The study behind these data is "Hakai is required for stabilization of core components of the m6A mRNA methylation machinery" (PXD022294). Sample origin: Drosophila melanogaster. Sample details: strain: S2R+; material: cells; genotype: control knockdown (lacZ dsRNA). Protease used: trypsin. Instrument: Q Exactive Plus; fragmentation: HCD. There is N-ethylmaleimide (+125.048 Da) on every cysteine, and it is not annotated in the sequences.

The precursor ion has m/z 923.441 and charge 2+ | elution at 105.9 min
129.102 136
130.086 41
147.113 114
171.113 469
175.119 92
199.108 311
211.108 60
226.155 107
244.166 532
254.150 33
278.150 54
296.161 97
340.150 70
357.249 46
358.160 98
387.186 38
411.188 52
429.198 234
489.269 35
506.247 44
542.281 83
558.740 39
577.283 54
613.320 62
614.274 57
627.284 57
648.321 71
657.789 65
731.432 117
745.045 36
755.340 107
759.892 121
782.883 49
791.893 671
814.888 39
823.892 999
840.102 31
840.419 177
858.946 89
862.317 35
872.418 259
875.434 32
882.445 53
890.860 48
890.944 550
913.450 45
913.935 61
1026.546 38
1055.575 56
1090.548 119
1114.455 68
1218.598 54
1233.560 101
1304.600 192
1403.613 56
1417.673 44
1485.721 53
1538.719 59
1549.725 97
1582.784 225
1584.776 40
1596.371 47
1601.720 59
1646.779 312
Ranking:
- [+42.0106]-VSEAIANEDQVAATEEK | 0.85
Chemical formula: C76H124N20O33
Share of listed intensity explained: 18%
Backbone bonds with an ion: 8 of 16
Observed mass: 1844.867 Da
Ion assignments:
| m/z | ion |
|---|---|
| 129.102 | y(1)-18 |
| 130.086 | y(1)-17 |
| 147.113 | y(1) |
| 211.108 | b(2)-18 |
| 340.150 | b(3)-18 |
| 358.160 | b(3) |
| 387.186 | y(3)-18 |
| 411.188 | b(4)-18 |
| 429.198 | b(4) |
| 506.247 | y(4) |
| 542.281 | b(5) |
| 577.283 | y(5) |
| 613.320 | b(6) |
| 648.321 | y(6) |
| 1233.560 | y(11) |
| 1304.600 | y(12) |
| 1417.673 | y(13) |